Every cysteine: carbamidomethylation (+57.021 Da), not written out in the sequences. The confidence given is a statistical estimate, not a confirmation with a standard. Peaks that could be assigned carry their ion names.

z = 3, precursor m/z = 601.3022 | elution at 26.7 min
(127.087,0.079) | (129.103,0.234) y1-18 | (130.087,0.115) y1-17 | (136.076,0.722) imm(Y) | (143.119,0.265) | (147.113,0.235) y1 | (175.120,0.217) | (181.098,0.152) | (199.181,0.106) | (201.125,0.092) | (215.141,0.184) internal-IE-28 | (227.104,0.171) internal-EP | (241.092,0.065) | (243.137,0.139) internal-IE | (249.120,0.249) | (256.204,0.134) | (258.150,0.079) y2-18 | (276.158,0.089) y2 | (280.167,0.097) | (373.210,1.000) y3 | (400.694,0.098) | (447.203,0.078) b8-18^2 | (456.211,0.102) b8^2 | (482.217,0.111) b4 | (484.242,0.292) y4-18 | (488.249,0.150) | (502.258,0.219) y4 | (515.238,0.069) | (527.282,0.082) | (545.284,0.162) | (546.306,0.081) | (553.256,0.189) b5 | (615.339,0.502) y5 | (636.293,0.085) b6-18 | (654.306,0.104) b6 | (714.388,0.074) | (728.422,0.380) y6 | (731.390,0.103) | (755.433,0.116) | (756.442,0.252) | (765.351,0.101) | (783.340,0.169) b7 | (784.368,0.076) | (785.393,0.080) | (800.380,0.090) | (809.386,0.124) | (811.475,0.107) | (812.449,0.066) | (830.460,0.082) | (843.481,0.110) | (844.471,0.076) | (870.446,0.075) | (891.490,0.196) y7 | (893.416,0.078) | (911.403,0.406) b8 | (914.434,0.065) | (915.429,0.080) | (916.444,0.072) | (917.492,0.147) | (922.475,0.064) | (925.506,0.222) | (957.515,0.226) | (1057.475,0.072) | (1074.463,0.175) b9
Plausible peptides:
* TGWHATEQYLIEPEK	0.99
Formula: C82H120N20O26; Theoretical neutral mass: 1800.8683 Da; Explained intensity: 56%; Bonds covered: 11 of 14; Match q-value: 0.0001; From protein: Dimethylglycine dehydrogenase, mitochondrial (DMGDH, Q9UI17); Location: 154-168; Organism: Homo sapiens; Neutral mass: 1800.885 Da; Residues the ladder does not order: T1-H4

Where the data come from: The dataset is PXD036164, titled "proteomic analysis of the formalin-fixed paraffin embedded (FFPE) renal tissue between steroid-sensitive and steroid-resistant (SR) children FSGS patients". Organism: Homo sapiens. Experimental condition: material: kidney biopsy, formalin-fixed paraffin-embedded; clinical group: focal segmental glomerulosclerosis (children). Peptides were generated by digestion with trypsin. Instrument: Q Exactive HF (fragmentation by HCD).